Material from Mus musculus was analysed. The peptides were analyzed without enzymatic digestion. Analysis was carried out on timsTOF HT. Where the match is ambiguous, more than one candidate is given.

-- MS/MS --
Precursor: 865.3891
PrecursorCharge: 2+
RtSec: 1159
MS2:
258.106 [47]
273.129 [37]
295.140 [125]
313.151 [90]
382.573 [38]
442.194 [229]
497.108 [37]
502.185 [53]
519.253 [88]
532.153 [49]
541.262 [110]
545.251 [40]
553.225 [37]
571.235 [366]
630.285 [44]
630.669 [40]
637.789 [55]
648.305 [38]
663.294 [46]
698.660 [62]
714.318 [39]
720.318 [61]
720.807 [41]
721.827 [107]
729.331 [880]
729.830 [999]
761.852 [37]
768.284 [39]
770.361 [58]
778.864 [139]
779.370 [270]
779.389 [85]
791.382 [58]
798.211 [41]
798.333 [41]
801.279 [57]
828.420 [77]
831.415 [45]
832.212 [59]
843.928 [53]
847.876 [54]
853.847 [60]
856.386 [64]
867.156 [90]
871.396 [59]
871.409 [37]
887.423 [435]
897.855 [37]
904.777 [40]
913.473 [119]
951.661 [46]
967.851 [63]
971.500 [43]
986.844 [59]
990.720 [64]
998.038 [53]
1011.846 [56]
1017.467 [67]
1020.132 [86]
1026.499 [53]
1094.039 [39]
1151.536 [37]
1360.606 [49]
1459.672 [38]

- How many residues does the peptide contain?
  Peptide length = 15 residues.

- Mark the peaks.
  519.253 -> y4 | 648.305 -> y5 | 887.423 -> y8 | 1360.606 -> y12 | 729.331 -> y13 2+ | 778.864 -> y14 2+ | 273.129 -> b2 | 714.318 -> b6 | 630.285 -> y5-H2O | 720.318 -> y13-H2O 2+ | 720.807 -> y13-NH3 2+ | 770.361 -> y14-NH3 2+ | 856.386 -> parent-H2O 2+ | 295.140 -> internal-PSQ-H2O | 313.151 -> internal-PSQ | 442.194 -> internal-PSQE | 571.235 -> internal-PSQEE | 729.830 -> y13 2+ isotope

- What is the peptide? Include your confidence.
  1. [+42.0106]-MVPSQEEPAAERETN	almost certain

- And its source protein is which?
  Monocarboxylate transporter 10 (Slc16a10, Q3U9N9), residues 1 to 15.